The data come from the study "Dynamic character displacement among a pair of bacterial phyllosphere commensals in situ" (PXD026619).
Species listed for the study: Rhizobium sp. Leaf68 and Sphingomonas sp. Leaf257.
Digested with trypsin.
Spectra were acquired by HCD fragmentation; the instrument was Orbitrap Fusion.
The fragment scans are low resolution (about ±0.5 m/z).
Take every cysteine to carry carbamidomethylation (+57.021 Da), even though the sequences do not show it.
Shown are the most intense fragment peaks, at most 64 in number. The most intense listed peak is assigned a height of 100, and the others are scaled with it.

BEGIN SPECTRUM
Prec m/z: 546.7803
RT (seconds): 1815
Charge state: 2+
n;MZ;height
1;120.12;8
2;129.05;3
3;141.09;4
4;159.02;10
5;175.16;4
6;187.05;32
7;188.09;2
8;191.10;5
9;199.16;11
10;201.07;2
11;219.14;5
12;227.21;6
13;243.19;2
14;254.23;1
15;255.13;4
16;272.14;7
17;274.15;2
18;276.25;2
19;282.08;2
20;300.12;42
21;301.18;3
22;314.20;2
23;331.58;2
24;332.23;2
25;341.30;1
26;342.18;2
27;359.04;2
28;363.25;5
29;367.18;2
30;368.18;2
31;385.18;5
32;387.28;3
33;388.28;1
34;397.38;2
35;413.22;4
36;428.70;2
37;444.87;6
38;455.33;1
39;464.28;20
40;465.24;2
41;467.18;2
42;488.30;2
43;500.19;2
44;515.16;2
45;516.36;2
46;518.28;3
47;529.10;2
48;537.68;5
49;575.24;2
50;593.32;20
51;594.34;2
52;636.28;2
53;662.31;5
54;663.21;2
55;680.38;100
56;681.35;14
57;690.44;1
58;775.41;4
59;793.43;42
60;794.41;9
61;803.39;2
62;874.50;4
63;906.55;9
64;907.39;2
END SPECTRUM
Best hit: GELLSETSTR
Confidence: 0.99
Intensity explained: 75%; Bonds covered: 8 of 9; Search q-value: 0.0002; Residues the ladder does not order: S8-T9
Fragment assignments:
| m/z | ion |
|---|---|
| 159.02 | a2 |
| 175.16 | y1 |
| 187.05 | b2 |
| 272.14 | a3 |
| 300.12 | b3 |
| 363.25 | y3 |
| 385.18 | a4 |
| 397.38 | y7 2+ |
| 413.22 | b4 |
| 464.28 | y4 |
| 465.24 | y4 M+1 |
| 500.19 | b5 |
| 518.28 | y9 2+ |
| 593.32 | y5 |
| 594.34 | y5 M+1 |
| 662.31 | y6-H2O |
| 663.21 | y6-H2O M+1 |
| 680.38 | y6 |
| 681.35 | y6 M+1 |
| 775.41 | y7-H2O |
| 793.43 | y7 |
| 794.41 | y7 M+1 |
| 906.55 | y8 |
| 907.39 | y8 M+1 |